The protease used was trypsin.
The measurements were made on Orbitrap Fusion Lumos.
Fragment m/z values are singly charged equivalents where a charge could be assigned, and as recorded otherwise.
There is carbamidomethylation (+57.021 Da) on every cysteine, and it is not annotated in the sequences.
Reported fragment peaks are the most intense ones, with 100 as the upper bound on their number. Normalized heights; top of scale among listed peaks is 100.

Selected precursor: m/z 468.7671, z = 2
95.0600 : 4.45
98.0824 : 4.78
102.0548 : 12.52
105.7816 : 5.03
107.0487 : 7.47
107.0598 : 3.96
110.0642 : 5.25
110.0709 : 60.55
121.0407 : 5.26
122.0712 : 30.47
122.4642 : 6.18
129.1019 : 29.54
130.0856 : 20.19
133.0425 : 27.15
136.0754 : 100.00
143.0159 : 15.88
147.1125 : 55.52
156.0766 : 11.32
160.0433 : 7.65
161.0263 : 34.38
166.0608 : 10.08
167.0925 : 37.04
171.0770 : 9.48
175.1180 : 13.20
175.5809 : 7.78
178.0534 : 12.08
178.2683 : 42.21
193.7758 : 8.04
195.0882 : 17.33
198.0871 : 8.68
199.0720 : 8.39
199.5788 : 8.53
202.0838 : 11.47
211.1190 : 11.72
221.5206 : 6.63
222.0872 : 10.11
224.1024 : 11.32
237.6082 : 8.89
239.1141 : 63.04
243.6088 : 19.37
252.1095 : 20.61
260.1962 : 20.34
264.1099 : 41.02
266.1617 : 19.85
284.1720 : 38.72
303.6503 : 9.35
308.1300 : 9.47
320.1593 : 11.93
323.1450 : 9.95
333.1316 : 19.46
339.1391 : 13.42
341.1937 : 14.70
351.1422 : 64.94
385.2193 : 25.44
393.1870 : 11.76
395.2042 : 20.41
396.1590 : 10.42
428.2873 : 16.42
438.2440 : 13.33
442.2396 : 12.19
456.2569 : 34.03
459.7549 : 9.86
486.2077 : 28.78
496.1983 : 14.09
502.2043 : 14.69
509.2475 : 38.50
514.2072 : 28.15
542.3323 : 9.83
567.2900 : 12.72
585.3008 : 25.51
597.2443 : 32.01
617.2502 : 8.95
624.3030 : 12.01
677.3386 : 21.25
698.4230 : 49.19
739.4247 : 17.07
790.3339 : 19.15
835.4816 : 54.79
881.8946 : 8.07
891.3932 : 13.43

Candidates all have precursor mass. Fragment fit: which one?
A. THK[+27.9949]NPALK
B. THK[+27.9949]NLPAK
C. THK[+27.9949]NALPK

A = THK[+27.9949]NPALK. A count of matched b and y ions gives 11 for A, 8 for B and 8 for C.

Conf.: 90%
Matched peaks: 110.0709 (imm. H), 129.1019 (y1-H2O), 130.0856 (y1-NH3), 147.1125 (y1), 211.1190 (a2), 239.1141 (b2), 260.1962 (y2), 303.6503 (b5++), 395.2042 (b3), 428.2873 (y4), 459.7549 (prec-H2O++), 509.2475 (b4), 542.3323 (y5), 677.3386 (b6), 698.4230 (y6), 835.4816 (y7)